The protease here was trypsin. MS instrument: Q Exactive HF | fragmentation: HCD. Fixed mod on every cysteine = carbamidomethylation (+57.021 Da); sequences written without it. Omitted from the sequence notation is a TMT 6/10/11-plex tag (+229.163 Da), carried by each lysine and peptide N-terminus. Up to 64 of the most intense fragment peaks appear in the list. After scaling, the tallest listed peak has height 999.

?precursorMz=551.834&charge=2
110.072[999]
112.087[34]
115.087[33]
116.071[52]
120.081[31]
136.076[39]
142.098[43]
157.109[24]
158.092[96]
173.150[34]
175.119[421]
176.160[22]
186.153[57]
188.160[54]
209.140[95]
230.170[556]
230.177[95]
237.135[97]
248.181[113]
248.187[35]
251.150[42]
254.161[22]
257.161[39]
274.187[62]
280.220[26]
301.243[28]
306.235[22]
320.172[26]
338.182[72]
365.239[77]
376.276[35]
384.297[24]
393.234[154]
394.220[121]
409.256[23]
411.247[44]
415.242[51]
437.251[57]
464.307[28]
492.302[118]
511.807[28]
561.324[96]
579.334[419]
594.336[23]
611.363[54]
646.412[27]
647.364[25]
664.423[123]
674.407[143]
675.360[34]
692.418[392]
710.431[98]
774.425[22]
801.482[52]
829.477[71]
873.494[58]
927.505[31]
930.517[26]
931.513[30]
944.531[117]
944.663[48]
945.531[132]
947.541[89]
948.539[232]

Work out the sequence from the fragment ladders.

The 2+ precursor ion, m/z 551.834, has neutral mass 1101.653 Da.

y ladder from the C-terminus, baseline water + proton = 19.018:
y1 175.119: +156.101 = R
y2 274.187: +99.068 = V
y3 411.247: +137.060 = H
y5 611.363: +200.116 = a gap that may be L/I + S, or T + V (this step gives no order)
y6 710.431: +99.068 = V
What remains between the final y ion and the whole peptide (MH+)? 392.23 = Y with the terminal +229.16

For the b series, read from the N-terminus and start from a proton (1.007):
b1 393.234: +392.227 = Y with the terminal +229.16
b2 492.302: +99.068 = V
b3 579.334: +87.032 = S
b4 692.418: +113.084 = L/I
b5 829.477: +137.059 = H
Delta mass, final b ion to full peptide (MH+ minus water): 255.17 = a gap that may be R + V (this step gives no order)

Sequence matched: YVSLHVR (theoretical mass 1101.650 Da). Note that the steps do not separate L from I.

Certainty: 99%
Assigned peaks:
  175.119 y1 +R
  274.187 y2 +V
  411.247 y3 +H
  611.363 y5 +SL
  710.431 y6 +V
  393.234 b1 +Y
  492.302 b2 +V
  579.334 b3 +S
  692.418 b4 +L
  829.477 b5 +H
  415.242 b5 2+
  157.109 y1-H2O
  158.092 y1-NH3
  257.161 y2-NH3
  394.220 y3-NH3
  594.336 y5-NH3
  561.324 b3-H2O
  674.407 b4-H2O
  365.239 a1
  464.307 a2
  664.423 a4
  801.482 a5
  209.140 internal HV-CO
  237.135 internal HV
  251.150 internal LH
  320.172 internal SLH-H2O
  338.182 internal SLH
  437.251 internal VSLH
  110.072 imm. H
  112.087 imm. R-NH3
  136.076 imm. Y
  230.170 intact tag